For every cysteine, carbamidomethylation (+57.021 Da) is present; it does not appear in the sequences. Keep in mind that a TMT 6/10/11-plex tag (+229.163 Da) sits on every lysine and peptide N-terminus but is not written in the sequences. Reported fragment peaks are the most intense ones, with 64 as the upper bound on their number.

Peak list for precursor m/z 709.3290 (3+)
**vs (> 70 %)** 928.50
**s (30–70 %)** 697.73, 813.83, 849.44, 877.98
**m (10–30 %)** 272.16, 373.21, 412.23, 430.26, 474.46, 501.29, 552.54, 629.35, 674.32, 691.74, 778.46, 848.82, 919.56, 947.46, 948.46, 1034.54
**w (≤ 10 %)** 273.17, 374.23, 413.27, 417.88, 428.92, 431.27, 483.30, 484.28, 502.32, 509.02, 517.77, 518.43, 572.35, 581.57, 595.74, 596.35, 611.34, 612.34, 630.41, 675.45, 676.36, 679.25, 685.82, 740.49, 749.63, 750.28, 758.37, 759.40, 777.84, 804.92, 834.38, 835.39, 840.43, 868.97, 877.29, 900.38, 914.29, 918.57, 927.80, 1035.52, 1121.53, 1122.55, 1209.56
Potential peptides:
1. DESLCLSSSCEGAAGTPR (0.99)
Modified residues: only the fixed ones | Precursor mass error: +1.5 ppm | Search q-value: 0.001 | Precursor neutral mass: 2124.965 Da
Identified fragments: 272.16 is y2; 373.21 is y3; 430.26 is y4; 501.29 is y5; 572.35 is y6; 629.35 is y7; 758.37 is y8; 674.32 is b4; 834.38 is b5; 947.46 is b6; 1034.54 is b7; 517.77 is b7^2; 1121.53 is b8; 777.84 is b12^2; 813.83 is b13^2; 848.82 is b14^2; 877.29 is b15^2; 927.80 is b16^2; 412.23 is y4-18; 483.30 is y5-18; 611.34 is y7-18; 900.38 is y9-18; 595.74 is b9-18^2; 374.23 is y3+i; 431.27 is y4+i; 502.32 is y5+i; 675.45 is b4+i; 835.39 is b5+i

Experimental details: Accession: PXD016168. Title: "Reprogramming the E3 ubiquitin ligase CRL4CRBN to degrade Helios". Sample: Homo sapiens. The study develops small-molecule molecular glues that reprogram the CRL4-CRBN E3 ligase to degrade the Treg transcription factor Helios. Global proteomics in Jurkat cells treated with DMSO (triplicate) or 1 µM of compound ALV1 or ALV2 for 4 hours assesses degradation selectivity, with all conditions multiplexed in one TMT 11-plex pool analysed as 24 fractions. The sample: run type: fraction series; strain: Jurkat; material: cells; health: T-cell acute lymphoblastic leukemia cell line; time: 4 hours; tmt channels: vehicle (DMSO) x3, ALV1 1 µM, ALV2 1 µM; fraction: 4. Protease used: trypsin. Instrument: Orbitrap Fusion Lumos (fragmentation by CID). The fragment scans are low resolution (about ±0.5 m/z).